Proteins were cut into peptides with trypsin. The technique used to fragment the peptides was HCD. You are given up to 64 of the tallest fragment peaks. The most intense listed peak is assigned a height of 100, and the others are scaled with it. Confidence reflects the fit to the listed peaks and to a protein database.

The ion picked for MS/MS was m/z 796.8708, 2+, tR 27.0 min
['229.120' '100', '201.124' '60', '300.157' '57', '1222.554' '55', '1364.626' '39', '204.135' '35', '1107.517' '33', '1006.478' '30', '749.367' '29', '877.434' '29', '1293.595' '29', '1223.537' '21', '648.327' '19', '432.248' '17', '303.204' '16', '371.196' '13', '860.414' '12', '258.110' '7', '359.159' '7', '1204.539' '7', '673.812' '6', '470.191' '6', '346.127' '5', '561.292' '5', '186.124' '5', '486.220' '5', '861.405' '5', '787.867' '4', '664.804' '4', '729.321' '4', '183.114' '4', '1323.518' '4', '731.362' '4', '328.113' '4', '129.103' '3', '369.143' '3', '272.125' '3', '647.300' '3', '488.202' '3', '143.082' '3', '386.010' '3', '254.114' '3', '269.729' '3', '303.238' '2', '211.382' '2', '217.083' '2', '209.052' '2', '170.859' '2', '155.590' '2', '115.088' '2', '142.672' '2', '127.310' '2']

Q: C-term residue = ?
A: It is lysine (K).

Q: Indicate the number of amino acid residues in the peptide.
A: 15 amino acid residues.

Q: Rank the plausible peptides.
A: VEAADTEQTSEEVGK (0.99)

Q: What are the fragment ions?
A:
229.120  b2
201.124  a2
300.157  b3
1222.554  y11
1364.626  y13
204.135  y2
1107.517  y10
1006.478  y9
749.367  y7
877.434  y8
1293.595  y12
648.327  y6
432.248  y4
303.204  y3
371.196  b4
860.414  y8-NH3
258.110  int. EQ
359.159  int. TEQ
1204.539  y11-H2O
673.812  y13-H2O^2
346.127  int. DTE
561.292  y5
186.124  y2-H2O
486.220  b5
787.867  prec-H2O^2
731.362  y7-H2O
328.113  int. DTE-H2O
129.103  y1-H2O
272.125  int. EAA
647.300  y12^2
143.082  int. AA
254.114  int. EAA-H2O
217.083  int. DT
115.088  int. AA-CO